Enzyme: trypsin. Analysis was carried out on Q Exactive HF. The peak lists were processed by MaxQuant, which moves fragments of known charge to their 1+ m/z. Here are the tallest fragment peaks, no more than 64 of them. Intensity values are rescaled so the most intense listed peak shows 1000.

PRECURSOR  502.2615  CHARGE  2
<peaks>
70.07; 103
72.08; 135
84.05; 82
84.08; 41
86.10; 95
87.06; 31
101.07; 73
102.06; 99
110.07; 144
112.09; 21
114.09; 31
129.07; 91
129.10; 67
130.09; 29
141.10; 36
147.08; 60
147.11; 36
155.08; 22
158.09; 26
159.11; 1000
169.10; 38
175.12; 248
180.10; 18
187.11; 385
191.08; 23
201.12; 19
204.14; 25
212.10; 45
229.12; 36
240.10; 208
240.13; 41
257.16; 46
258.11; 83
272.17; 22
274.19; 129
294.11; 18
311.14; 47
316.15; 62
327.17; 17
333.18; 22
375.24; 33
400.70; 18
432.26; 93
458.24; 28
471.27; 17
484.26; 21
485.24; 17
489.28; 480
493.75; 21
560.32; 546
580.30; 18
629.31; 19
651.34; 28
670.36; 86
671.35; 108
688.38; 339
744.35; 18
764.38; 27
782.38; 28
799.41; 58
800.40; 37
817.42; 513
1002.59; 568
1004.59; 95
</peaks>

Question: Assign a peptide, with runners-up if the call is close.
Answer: SVEQAGGTVR
Confidence in the match: 0.99
Could also be: none found

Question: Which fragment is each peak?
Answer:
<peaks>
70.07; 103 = none
72.08; 135 = Imm-V
84.05; 82 = Imm-E-H2O
84.08; 41 = none
86.10; 95 = none
87.06; 31 = none
101.07; 73 = Imm-Q
102.06; 99 = Imm-E
110.07; 144 = none
112.09; 21 = Imm-R-NH3
114.09; 31 = none
129.07; 91 = internal-AG
129.10; 67 = none
130.09; 29 = none
141.10; 36 = none
147.08; 60 = none
147.11; 36 = none
155.08; 22 = none
158.09; 26 = y_1-NH3+
159.11; 1000 = a_2+
169.10; 38 = b_2-H2O+
175.12; 248 = y_1+
180.10; 18 = none
187.11; 385 = b_2+
191.08; 23 = none
201.12; 19 = internal-TV
204.14; 25 = none
212.10; 45 = none
229.12; 36 = internal-VE
240.10; 208 = internal-EQ-H2O
240.13; 41 = none
257.16; 46 = y_2-NH3+
258.11; 83 = internal-EQ
272.17; 22 = none
274.19; 129 = y_2+
294.11; 18 = none
311.14; 47 = none
316.15; 62 = b_3+
327.17; 17 = none
333.18; 22 = none
375.24; 33 = y_3+
400.70; 18 = y_8-NH3++
432.26; 93 = y_4+
458.24; 28 = none
471.27; 17 = y_5-H2O+
484.26; 21 = none
485.24; 17 = none
489.28; 480 = y_5+
493.75; 21 = precursor-NH3++
560.32; 546 = y_6+
580.30; 18 = none
629.31; 19 = none
651.34; 28 = none
670.36; 86 = y_7-H2O+
671.35; 108 = y_7-NH3+
688.38; 339 = y_7+
744.35; 18 = none
764.38; 27 = none
782.38; 28 = none
799.41; 58 = y_8-H2O+
800.40; 37 = y_8-NH3+
817.42; 513 = y_8+
1002.59; 568 = none
1004.59; 95 = none
</peaks>

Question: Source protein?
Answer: 27 kDa antigen Cfp30B (SRIMR7_35400, A0ABY3ZBA5), residues 86 to 95.

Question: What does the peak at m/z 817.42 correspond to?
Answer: The ion y_8+ gives the peak at m/z 817.42; it corresponds to the last 8 residues (EQAGGTVR), charge 1+.